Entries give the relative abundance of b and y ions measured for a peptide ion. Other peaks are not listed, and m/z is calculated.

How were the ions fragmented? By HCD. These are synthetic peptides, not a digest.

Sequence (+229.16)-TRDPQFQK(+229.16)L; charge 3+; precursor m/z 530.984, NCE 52
132.1019	3	y1
244.1631	69	b2^2
301.6766	100	b3^2
331.2179	44	b1
350.2030	6	b4^2
414.2323	22	b5^2
487.3190	34	b2
487.7665	9	b6^2
489.3598	62	y2
551.7958	6	b7^2
602.3459	41	b3
617.4184	22	y3
699.3987	22	b4
764.4868	12	y4
827.4573	6	b5
974.5257	6	b6
989.5981	6	y6
1102.5842	6	b7

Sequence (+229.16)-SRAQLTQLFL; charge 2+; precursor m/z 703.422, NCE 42
132.1019	5	y1
279.1703	20	y2
317.2022	3	b1
393.2452	6	b5^2
443.7690	30	b6^2
473.3033	5	b2
507.7983	100	b7^2
544.3405	6	b3
545.3244	2	y9^2
564.3403	14	b8^2
637.8746	2	b9^2
672.3990	4	b4
785.4831	4	b5
886.5308	12	b6
1014.5894	20	b7
1127.6735	3	b8

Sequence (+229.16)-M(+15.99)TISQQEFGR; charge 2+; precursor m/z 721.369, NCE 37
175.1190	37	y1
232.1404	9	y2
377.2056	13	b1
379.2088	56	y3
478.2533	8	b2
482.7460	1	y8^2
508.2514	7	y4
591.3373	13	b3
636.3100	8	y5
678.3694	8	b4
764.3686	10	y6
806.4280	9	b5
851.4006	36	y7
934.4865	7	b6
964.4847	100	y8
1063.5292	9	b7
1065.5323	55	y9
1267.6190	2	b9